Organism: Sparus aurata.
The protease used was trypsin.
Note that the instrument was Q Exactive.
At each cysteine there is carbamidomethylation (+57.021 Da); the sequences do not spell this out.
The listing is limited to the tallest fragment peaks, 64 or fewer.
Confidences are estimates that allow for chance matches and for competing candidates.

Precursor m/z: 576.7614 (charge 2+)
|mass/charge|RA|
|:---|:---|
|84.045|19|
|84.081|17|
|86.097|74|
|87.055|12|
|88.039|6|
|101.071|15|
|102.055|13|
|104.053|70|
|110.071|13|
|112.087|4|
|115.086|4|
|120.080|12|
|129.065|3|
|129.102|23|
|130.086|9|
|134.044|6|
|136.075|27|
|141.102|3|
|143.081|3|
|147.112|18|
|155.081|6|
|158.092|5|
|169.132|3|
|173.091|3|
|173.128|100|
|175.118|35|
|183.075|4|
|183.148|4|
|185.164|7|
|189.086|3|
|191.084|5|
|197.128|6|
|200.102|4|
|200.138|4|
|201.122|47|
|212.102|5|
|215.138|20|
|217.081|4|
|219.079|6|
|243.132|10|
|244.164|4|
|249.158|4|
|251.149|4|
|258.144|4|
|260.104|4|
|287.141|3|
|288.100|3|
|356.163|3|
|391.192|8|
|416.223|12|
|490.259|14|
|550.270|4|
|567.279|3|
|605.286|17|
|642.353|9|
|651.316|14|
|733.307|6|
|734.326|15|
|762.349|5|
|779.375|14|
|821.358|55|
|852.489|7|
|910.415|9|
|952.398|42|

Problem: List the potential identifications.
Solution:
1. SLMSEDVTDR (0.99)

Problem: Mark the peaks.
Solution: y1 (175.118); y3 (391.192); y4 (490.259); y5 (605.286); y6 (734.326); y7 (821.358); y8 (952.398); b2 (201.122); y1-NH3 (158.092); a2 (173.128); int SE-CO (189.086); int MS-CO (191.084); int SE (217.081); int MS (219.079); immonium E-H2O (84.045); immonium L/I (86.097); immonium D (88.039); immonium E (102.055); immonium M (104.053); immonium R-NH3 (112.087)

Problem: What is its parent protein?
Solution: ST14 transmembrane serine protease matriptase b (LOC115584951, A0A671U7J8), residues 771 to 780.

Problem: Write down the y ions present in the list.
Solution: y1, y3, y4, y5, y6, y7 and y8.

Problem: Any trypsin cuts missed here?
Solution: No site was missed.